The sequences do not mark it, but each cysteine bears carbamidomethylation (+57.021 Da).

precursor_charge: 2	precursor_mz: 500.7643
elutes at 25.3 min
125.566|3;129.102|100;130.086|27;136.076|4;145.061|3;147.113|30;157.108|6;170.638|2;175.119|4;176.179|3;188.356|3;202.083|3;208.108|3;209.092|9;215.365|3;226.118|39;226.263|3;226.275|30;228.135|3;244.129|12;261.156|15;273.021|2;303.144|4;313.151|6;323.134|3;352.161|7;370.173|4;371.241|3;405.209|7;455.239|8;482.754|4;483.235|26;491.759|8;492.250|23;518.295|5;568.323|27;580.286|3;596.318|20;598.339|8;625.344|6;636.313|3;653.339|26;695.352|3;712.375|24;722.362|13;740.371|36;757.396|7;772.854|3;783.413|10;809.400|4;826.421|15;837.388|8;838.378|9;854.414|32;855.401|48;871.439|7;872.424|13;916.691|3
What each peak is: 129.102 (y1-H2O), 740.371 (b6), 854.414 (b7), 147.113 (y1), 130.086 (y1-NH3), 568.323 (a4), 653.339 (b5), 483.235 (b3), 712.375 (a6), 492.250 (p-NH3 2+), 596.318 (b4), 826.421 (a7), 261.156 (y2), 722.362 (b6-H2O), 244.129 (y2-NH3), 455.239 (a3), 491.759 (p-H2O 2+), 837.388 (b7-NH3), 405.209 (y4), 625.344 (a5), 518.295 (y5), 136.076 (immonium Y), 303.144 (b2-NH3), 636.313 (b5-NH3), 202.083 (int. SN), 145.061 (int. GS)
Interpretation: RYYIGSNK (very strong)
Molecular formula: C45H69N13O13 | Precursor mass error: +0.3 ppm | Cleavages seen: 5 of 7 | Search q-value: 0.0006 | Protein match: NAD(P)-binding domain-containing protein (CHLRE_02g083800v5, A0A2K3E0N9) | Position in protein: 299-306 | Organism: Chlamydomonas reinhardtii | Order taken from the database: R1-Y3

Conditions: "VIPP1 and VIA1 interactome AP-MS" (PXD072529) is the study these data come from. Species in the dataset: Synechocystis sp. PCC 6803 and Chlamydomonas reinhardtii. Recorded for this sample: extract: co-immunoprecipitation eluate, in-gel trypsin digest. Protein digestion was performed with trypsin. The method of fragmentation was HCD.